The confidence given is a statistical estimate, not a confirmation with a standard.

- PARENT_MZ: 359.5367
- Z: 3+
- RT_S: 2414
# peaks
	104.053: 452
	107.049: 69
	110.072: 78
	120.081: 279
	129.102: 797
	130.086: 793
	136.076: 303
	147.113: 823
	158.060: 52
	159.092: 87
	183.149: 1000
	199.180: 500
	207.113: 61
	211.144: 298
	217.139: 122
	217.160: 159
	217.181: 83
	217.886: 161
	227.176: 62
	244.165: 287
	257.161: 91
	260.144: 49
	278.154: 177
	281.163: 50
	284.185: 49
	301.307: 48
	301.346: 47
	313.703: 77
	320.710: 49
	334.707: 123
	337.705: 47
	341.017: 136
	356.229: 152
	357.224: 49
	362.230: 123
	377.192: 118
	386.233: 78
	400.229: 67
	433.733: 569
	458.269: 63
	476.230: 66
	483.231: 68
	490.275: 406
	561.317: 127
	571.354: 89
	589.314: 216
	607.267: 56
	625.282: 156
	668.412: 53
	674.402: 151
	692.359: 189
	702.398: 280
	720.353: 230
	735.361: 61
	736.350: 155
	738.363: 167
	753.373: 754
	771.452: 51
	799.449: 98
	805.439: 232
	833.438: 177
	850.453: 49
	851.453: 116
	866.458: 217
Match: PLISRTMMK
Posterior probability: 99%
Modifications: none
Elemental formula: C46H85N13O12S2
Matched intensity: 61%
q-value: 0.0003
Assigned peaks: a2 = 183.15, y1 = 147.11, y1-18 = 129.10, y1-17 = 130.09, y6 = 753.37, y7(2+) = 433.73, LI-28 internal = 199.18, immonium M = 104.05, y8(2+) = 490.28, b2 = 211.14, y7 = 866.46, y2 = 278.15, y6-17 = 736.35, b6(2+) = 334.71, y6(2+) = 377.19, b7 = 799.45, b7(2+) = 400.23, SRTM internal = 476.23, ISRT internal = 458.27, LI internal = 227.18, y6-18 = 735.36, b6 = 668.41, a7 = 771.45, y2-18 = 260.14, ISR internal = 357.22, b5(2+) = 284.19

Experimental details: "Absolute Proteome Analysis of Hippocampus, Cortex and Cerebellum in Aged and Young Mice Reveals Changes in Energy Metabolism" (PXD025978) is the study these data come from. The sample derives from Mus musculus. Sample details: strain: C57BL/10J; extract: SDS lysate, MED FASP LysC and trypsin digest. Digestion: trypsin. Acquisition: HCD on Q Exactive HF.